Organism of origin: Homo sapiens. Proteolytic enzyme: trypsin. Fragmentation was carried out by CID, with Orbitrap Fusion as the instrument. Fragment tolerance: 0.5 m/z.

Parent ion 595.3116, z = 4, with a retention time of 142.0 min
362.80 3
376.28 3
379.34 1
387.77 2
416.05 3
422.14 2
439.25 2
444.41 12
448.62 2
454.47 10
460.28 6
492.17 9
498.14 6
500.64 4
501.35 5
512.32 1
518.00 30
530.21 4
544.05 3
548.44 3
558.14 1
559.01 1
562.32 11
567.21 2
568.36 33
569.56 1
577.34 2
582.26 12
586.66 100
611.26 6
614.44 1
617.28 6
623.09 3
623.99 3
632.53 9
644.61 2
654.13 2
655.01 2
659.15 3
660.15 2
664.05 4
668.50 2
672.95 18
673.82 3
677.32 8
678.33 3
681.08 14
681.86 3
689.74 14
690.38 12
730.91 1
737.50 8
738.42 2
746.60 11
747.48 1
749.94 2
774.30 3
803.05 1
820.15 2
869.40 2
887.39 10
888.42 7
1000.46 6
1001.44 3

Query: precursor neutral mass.
2377.217 Da, where the mass equals 4 times (m/z − 1.00728).

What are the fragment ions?
376.28 y1, 444.41 y5++ or b8++, 518.00 y6++, 530.21 b5, 568.36 y7++ or y12+++, 632.53 y8++, 659.15 b6-H2O, 660.15 b6-H2O isotope, 672.95 b12++, 677.32 b6, 678.33 b6 isotope, 681.08 y9-H2O++, 689.74 y9++, 737.50 b13-H2O++ or y10-H2O++, 746.60 y10++ or b13++, 774.30 b7, 887.39 y5 or b8, 1000.46 b9, 1001.44 b9 isotope

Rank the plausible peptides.
LGTEEFPLIDQTFYPNHK(tmt) (confidence 99%)

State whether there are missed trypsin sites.
Zero.

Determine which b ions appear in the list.
b5, b6, b7, b9 and b12.

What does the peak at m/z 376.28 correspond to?
At m/z 376.28: y1, corresponding to the last residue (K), charge 1+.